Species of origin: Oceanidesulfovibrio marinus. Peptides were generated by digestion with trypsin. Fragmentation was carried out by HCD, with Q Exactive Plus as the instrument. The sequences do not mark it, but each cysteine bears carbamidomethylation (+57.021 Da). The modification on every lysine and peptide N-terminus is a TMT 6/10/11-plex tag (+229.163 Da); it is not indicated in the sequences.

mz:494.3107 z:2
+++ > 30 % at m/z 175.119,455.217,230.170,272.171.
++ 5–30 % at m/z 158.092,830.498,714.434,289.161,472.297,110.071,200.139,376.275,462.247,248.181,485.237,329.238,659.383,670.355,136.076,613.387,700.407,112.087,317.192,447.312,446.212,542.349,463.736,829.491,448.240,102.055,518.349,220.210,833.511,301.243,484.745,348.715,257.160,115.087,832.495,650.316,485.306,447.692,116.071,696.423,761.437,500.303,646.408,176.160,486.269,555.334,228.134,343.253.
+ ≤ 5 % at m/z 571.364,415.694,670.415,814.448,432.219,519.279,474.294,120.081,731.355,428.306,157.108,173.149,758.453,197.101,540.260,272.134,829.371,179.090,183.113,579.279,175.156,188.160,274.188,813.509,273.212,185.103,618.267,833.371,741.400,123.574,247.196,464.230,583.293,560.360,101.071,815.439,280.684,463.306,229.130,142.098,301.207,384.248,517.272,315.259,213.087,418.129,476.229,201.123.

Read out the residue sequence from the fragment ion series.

Precursor at m/z 494.3107 and 2+, hence neutral mass 986.607 Da.

y ions: C-terminus first, starting mass water plus a proton (19.018):
y1 175.119: +156.101 = R
y2 274.188: +99.069 = V
y 659.383: +385.195 = a gap of unknown composition
What remains between the final y ion and the whole peptide (MH+)? 328.23 = V with the terminal +229.16

b series, N-terminal residue first, counted from a proton (1.007):
b1 329.238: +328.231 = V with the terminal +229.16
b2 428.306: +99.068 = V
b3 542.349: +114.043 = N
b4 613.387: +71.038 = A
b5 714.434: +101.047 = T
b6 813.509: +99.075 = V
What is left from the last b ion to MH+ less water: 156.09 = R

It matches VVNATVR, which is 986.608 Da by calculation.

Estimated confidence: 99%
What each peak is: immonium R-NH3 112.087, y1-H2O 157.108, y1-NH3 158.092, y1 175.119, tag ion 230.170, y2-NH3 257.160, y2 274.188, a1 301.243, b1 329.238, b2 428.306, precursor-H2O++ 485.306, b3 542.349, b4 613.387, y6 659.383, b5-H2O 696.423, b5 714.434, b6 813.509